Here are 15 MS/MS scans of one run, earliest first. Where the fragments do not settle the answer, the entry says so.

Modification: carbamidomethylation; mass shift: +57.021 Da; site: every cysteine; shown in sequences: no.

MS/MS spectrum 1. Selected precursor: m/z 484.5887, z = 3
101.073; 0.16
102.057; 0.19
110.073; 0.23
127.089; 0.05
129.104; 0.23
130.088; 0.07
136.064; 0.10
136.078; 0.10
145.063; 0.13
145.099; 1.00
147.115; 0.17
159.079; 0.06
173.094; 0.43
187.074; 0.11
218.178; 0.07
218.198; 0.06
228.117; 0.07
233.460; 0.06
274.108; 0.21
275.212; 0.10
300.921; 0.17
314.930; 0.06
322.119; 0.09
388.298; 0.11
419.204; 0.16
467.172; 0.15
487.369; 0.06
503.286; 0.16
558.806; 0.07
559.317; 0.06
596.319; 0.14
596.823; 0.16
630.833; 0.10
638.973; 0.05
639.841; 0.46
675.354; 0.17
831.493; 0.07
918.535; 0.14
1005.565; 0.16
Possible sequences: {"TASGESSSEQVIKK selected as M+1": "90%"}
Peak labels:
- 147.115: y1
- 275.212: y2
- 388.298: y3
- 487.369: y4
- 831.493: y7
- 918.535: y8
- 1005.565: y9
- 503.286: y9²⁺
- 596.319: y11²⁺
- 639.841: y12²⁺
- 675.354: y13²⁺
- 173.094: b2
- 129.104: y1-H2O
- 130.088: y1-NH3
- 558.806: y10-H2O²⁺
- 630.833: y12-H2O²⁺
- 145.099: a2
- 145.063: internal-SG
- 159.079: internal-AS
- 187.074: internal-GE
- 274.108: internal-SGE
- 101.073: Q immonium
- 102.057: E immonium
- 596.823: y11²⁺ iso1

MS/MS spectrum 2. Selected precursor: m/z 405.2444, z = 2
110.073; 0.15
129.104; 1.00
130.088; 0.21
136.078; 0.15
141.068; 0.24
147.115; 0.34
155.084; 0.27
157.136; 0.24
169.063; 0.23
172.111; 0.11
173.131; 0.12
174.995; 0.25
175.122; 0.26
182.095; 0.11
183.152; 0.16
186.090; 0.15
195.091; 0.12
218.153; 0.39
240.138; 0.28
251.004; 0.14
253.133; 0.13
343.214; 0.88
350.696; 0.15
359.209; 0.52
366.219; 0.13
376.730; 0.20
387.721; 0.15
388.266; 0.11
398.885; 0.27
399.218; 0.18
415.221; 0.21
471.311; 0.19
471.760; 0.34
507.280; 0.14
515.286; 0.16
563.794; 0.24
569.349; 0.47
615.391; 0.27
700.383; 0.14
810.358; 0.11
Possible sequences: {"GHGAVAVAK": "90%"}
Peak labels:
- 147.115: y1
- 218.153: y2
- 615.391: y7
- 376.730: y8²⁺
- 195.091: b2
- 129.104: y1-H2O
- 130.088: y1-NH3
- 110.073: H immonium

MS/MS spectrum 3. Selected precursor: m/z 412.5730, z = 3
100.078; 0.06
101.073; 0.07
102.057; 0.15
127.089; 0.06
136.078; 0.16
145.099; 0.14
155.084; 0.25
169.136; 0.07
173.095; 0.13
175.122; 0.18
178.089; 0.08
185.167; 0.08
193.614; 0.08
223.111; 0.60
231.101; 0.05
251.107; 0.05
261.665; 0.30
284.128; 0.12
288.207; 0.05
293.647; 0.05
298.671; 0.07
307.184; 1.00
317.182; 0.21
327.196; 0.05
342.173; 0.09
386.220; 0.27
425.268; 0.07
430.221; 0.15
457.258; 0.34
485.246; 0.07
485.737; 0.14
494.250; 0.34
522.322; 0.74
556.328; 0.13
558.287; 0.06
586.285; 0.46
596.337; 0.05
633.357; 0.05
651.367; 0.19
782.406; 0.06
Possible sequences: unknown

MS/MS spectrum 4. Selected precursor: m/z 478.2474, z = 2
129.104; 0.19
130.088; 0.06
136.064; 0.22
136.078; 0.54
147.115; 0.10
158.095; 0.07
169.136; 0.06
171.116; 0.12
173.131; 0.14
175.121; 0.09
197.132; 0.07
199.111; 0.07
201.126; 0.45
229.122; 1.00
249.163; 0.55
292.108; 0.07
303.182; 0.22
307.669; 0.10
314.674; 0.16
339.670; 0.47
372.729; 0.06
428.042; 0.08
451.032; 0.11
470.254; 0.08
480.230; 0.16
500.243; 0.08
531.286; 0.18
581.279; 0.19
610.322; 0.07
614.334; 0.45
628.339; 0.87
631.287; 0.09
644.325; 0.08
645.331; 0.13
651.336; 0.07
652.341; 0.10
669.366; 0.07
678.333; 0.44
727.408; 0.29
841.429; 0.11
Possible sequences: {"YIPTSAM[+15.9949]R selected as M+1": "99%"}
Peak labels:
- 175.121: y1
- 480.230: y4
- 581.279: y5
- 678.333: y6
- 339.670: y6²⁺
- 158.095: y1-NH3
- 614.334: y6-CH4SO
- 307.669: y6-CH4SO²⁺
- 249.163: a2
- 136.078: Y immonium

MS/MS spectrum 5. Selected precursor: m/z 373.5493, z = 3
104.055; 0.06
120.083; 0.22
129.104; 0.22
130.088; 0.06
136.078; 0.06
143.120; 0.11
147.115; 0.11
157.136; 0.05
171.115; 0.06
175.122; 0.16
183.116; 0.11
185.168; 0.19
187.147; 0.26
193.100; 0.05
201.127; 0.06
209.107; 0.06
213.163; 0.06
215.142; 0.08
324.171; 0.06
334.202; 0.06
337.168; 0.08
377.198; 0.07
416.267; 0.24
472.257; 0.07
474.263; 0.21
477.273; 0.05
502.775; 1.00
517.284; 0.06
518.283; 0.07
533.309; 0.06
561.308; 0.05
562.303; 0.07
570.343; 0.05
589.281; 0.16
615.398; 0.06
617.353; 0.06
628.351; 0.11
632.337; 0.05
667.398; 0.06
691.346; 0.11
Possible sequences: {"TLVIESDGRK selected as M+1": "35%", "anything else": "65%"}
Peak labels:
- 147.115: y1
- 562.303: y5
- 691.346: y6
- 215.142: b2
- 130.088: y1-NH3
- 337.168: y6-H2O²⁺
- 187.147: a2

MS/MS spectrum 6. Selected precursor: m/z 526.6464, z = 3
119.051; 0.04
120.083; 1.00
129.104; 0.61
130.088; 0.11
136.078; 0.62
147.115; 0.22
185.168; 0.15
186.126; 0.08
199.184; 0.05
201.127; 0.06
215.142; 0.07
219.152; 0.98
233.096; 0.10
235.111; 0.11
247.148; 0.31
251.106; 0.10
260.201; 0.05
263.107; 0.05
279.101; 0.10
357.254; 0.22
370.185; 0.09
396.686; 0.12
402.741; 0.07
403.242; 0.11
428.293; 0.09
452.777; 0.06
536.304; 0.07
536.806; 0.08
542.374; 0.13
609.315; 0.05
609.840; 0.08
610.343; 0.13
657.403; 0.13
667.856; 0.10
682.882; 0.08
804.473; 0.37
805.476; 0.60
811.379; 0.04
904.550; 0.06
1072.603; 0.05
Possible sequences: {"VIILNEYKQESIK selected as M+1": "40%", "anything else": "60%"}
Peak labels:
- 147.115: y1
- 260.201: y2
- 682.882: y11²⁺
- 130.088: y1-NH3
- 185.168: a2
- 136.078: Y immonium

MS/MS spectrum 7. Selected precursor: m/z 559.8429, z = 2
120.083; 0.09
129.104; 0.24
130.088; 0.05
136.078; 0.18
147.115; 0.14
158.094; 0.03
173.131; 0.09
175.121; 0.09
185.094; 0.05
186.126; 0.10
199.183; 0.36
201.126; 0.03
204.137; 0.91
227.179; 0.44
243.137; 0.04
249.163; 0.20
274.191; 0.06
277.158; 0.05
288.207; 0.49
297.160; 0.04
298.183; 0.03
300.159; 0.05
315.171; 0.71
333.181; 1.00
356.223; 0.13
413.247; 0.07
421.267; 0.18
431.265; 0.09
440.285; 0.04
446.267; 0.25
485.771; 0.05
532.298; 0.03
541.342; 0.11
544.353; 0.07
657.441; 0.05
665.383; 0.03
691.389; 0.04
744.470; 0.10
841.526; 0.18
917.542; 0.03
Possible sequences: {"IYPSIIGQVK selected as M+1": "99%"}
Peak labels:
- 147.115: y1
- 431.265: y4
- 544.353: y5
- 657.441: y6
- 744.470: y7
- 841.526: y8
- 421.267: y8²⁺
- 277.158: b2
- 129.104: y1-H2O
- 130.088: y1-NH3
- 249.163: a2
- 136.078: Y immonium

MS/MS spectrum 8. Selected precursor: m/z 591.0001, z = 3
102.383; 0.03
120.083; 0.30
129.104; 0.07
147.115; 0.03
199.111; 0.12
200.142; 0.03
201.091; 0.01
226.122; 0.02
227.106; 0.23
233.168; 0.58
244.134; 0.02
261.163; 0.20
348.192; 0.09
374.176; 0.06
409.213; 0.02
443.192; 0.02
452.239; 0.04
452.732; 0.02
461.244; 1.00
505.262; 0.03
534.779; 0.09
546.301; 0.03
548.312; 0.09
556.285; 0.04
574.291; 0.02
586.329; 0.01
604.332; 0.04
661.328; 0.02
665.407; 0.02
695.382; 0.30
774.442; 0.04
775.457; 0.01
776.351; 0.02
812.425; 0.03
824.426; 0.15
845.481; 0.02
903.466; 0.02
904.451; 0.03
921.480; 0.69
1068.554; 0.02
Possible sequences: {"VKGETAPEIAGIVQAMR selected as M+1": "90%"}
Peak labels:
- 505.262: y4
- 604.332: y5
- 774.442: y7
- 845.481: y8
- 586.329: b6
- 812.425: b8
- 199.111: b4-NH3²⁺

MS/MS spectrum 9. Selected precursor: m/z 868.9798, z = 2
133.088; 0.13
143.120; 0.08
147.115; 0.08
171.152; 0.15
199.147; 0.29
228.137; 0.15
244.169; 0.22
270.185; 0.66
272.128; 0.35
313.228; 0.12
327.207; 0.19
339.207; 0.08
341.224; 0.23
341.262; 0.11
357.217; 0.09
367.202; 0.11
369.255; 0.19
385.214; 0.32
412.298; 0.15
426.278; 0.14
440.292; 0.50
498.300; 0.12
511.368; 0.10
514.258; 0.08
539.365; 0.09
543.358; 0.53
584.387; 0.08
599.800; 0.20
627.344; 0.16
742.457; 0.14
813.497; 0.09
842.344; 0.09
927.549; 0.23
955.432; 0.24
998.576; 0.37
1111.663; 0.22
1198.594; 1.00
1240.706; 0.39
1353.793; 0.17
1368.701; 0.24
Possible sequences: {"VVAVGLPSD[-18.0106]SMDLNIPK": "30%", "VVAVGLPSDSMD[-18.0106]LNIPK": "25%", "VVAVGLPS[-18.0106]DSMDLNIPK": "15%", "VVAVGLPSDS[-18.0106]MDLNIPK": "15%"}
Peak labels for the first candidate:
- 147.115: y1
- 244.169: y2
- 584.387: y5
- 1198.594: y11
- 599.800: y11²⁺
- 1368.701: y13
- 199.147: b2
- 270.185: b3
- 369.255: b4
- 426.278: b5
- 539.365: b6
- 171.152: a2
- 341.262: a4
- 511.368: a6
- 228.137: internal-AVG
- 327.207: internal-VAVG
- 341.224: internal-LNI

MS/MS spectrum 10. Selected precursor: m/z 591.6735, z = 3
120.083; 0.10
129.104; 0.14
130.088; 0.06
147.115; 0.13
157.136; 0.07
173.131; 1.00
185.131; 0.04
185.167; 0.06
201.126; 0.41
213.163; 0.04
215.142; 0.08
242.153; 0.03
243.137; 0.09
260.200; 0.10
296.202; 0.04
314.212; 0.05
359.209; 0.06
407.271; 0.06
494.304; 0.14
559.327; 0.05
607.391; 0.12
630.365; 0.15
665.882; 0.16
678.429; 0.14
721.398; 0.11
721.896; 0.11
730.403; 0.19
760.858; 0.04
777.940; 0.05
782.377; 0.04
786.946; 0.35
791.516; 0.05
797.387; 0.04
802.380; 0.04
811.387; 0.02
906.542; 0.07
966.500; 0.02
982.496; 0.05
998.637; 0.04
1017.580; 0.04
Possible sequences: {"SLLEAD[-18.0106]KQDLALSFLK": "90%"}
Peak labels:
- 147.115: y1
- 260.200: y2
- 407.271: y3
- 494.304: y4
- 607.391: y5
- 678.429: y6
- 791.516: y7
- 906.542: y8
- 630.365: y11²⁺
- 665.882: y12²⁺
- 730.403: y13²⁺
- 786.946: y14²⁺
- 201.126: b2
- 314.212: b3
- 982.496: b9
- 129.104: y1-H2O
- 130.088: y1-NH3
- 1017.580: y9-NH3
- 721.896: y13-NH3²⁺
- 777.940: y14-H2O²⁺
- 296.202: b3-H2O
- 721.398: b7-H2O
- 173.131: a2
- 157.136: internal-LA-CO
- 185.131: internal-LA
- 215.142: internal-LE-CO
- 243.137: internal-LE
- 120.083: F immonium

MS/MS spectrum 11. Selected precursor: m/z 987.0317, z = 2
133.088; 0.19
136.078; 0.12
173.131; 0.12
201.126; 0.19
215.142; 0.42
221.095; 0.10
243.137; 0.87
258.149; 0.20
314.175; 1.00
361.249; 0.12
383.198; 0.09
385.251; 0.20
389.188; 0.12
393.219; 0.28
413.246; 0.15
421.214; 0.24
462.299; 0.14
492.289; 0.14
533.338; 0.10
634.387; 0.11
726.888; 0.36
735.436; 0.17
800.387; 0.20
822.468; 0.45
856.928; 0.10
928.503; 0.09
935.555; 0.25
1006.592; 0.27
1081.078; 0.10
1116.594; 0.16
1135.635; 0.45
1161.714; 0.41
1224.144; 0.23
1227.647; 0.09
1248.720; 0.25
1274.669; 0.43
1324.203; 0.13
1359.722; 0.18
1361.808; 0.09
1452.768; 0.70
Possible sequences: {"SIGYVPQDQFLFSTTIR selected as M+1": "70%", "anything else": "30%"}
Peak labels:
- 1227.647: y10
- 1452.768: y12
- 726.888: y12²⁺
- 201.126: b2
- 258.149: b3
- 421.214: b4
- 173.131: a2
- 393.219: a4
- 136.078: Y immonium

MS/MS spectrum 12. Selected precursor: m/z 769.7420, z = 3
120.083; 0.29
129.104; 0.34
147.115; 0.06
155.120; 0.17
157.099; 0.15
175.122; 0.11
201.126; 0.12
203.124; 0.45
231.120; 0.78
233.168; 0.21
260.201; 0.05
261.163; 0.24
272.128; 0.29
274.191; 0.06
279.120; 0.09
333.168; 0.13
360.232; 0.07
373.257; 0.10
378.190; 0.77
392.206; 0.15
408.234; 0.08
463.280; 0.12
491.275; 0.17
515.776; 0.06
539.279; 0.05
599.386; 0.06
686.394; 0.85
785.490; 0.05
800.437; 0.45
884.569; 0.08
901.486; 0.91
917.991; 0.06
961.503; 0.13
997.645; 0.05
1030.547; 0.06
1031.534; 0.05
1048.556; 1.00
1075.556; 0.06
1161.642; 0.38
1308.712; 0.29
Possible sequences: {"GVDLSTCEFYHIVVSPELLK selected as M+1": "90%"}
Peak labels:
- 147.115: y1
- 260.201: y2
- 599.386: y5
- 785.490: y7
- 997.645: y9
- 917.991: y15²⁺
- 961.503: y16²⁺
- 1075.556: y18²⁺
- 157.099: b2
- 272.128: b3
- 129.104: a2
- 120.083: F immonium

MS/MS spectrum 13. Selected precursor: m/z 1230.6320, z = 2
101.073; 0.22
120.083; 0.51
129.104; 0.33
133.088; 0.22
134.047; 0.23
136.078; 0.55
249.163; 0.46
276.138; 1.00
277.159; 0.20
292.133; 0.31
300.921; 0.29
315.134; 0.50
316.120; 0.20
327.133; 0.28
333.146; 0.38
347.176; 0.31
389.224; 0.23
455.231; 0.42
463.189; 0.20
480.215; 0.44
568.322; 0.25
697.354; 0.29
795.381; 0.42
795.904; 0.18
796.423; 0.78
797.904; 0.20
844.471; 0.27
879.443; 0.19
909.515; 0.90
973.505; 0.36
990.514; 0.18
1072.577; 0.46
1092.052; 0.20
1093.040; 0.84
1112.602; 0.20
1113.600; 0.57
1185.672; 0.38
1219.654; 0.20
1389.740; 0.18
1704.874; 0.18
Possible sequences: {"LYPNDKIEVIGFGEYQIFQAD selected as M+1": "90%"}
Peak labels:
- 134.047: y1
- 333.146: y3
- 480.215: y4
- 1092.052: y19²⁺
- 277.159: b2
- 844.471: b7
- 973.505: b8
- 1072.577: b9
- 1185.672: b10
- 1389.740: b12
- 990.514: b17²⁺
- 315.134: y3-H2O
- 316.120: y3-NH3
- 463.189: y4-NH3
- 249.163: a2
- 327.133: internal-PND
- 347.176: internal-FQA
- 389.224: internal-QIF
- 455.231: internal-PNDK
- 101.073: Q immonium
- 120.083: F immonium
- 136.078: Y immonium

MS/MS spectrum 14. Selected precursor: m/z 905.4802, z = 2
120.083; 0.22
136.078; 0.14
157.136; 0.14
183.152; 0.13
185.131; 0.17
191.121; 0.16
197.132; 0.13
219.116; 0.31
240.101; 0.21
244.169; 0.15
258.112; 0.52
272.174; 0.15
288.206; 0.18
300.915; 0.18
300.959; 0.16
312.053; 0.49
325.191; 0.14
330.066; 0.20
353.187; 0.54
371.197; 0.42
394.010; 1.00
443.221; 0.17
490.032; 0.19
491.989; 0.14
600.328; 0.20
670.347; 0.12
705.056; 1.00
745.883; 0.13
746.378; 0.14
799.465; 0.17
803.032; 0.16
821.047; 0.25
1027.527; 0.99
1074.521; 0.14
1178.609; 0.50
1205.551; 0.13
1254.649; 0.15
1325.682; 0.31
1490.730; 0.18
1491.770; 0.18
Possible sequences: unidentified

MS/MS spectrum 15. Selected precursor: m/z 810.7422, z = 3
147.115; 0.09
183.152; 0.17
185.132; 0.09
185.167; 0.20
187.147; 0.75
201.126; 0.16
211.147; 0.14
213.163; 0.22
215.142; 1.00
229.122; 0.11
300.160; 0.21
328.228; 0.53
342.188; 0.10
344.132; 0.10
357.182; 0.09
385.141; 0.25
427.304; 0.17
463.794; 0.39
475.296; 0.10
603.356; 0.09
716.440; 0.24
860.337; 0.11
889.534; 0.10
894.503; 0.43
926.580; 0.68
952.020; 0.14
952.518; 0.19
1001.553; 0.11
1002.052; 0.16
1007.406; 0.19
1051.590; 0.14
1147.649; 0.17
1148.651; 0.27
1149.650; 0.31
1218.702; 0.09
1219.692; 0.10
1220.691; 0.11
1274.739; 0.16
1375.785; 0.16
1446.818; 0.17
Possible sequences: {"DLLSEYDFPGDDIPIIQGSALK plus an aluminium ion in place of three protons (+23.958 Da), site not determined": "40%", "anything else": "60%"}
Peak labels:
- 147.115: y1
- 475.296: y5
- 603.356: y6
- 716.440: y7
- 926.580: y9
- 463.794: y9²⁺
- 229.122: b2
- 860.337: b7
- 1007.406: b8
- 201.126: a2
- 385.141: internal-PGDD

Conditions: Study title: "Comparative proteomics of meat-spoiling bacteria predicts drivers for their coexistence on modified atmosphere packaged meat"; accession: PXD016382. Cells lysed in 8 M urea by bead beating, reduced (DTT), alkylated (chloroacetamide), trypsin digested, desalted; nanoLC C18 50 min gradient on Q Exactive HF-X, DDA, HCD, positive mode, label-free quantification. Peptides were generated by digestion with trypsin. Instrument: Q Exactive HF-X (fragmentation by HCD).